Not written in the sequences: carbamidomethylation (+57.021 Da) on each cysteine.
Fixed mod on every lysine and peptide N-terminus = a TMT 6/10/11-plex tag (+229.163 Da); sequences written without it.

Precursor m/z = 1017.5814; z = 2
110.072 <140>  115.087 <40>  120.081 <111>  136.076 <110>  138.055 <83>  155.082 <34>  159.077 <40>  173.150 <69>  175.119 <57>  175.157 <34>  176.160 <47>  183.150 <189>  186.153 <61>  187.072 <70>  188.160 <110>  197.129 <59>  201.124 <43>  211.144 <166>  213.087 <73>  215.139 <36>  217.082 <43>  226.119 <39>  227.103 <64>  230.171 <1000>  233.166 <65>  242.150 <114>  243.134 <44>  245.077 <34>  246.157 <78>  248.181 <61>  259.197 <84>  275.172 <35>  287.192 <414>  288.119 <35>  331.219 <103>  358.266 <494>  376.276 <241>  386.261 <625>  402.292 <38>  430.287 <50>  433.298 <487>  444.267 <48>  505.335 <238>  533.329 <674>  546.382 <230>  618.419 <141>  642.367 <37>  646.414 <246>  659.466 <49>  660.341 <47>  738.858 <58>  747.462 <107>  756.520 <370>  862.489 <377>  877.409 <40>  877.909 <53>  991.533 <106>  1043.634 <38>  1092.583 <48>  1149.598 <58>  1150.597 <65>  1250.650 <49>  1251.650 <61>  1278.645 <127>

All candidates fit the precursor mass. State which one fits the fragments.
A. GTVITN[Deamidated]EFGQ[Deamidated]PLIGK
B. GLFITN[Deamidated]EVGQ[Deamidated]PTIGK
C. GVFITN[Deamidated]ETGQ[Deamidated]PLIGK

Choose C, GVFITN[Deamidated]ETGQ[Deamidated]PLIGK. Count of matched b and y ions: 9 for A, 4 for B and 16 for C.

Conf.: very strong, 99%
Fragment matches: 120.081 -> imm F, 159.077 -> int TG, 183.150 -> int PL-CO, 187.072 -> int GQ[Deamidated], 197.129 -> int IT-H2O, 211.144 -> int PL, 215.139 -> int IT, 217.082 -> int TN[Deamidated], 227.103 -> int Q[Deamidated]P, 230.171 -> cleaved tag, 245.077 -> int N[Deamidated]E, 259.197 -> a1, 287.192 -> b1, 288.119 -> int ETG, 358.266 -> a2, 376.276 -> y1, 386.261 -> b2, 433.298 -> y2, 505.335 -> a3, 533.329 -> b3, 546.382 -> y3, 618.419 -> a4, 646.414 -> b4, 659.466 -> y4, 747.462 -> b5, 756.520 -> y5, 862.489 -> b6, 991.533 -> b7, 1043.634 -> y8, 1092.583 -> b8, 1149.598 -> b9, 1150.597 -> b9 isotope, 1250.650 -> a10, 1251.650 -> a10 isotope, 1278.645 -> b10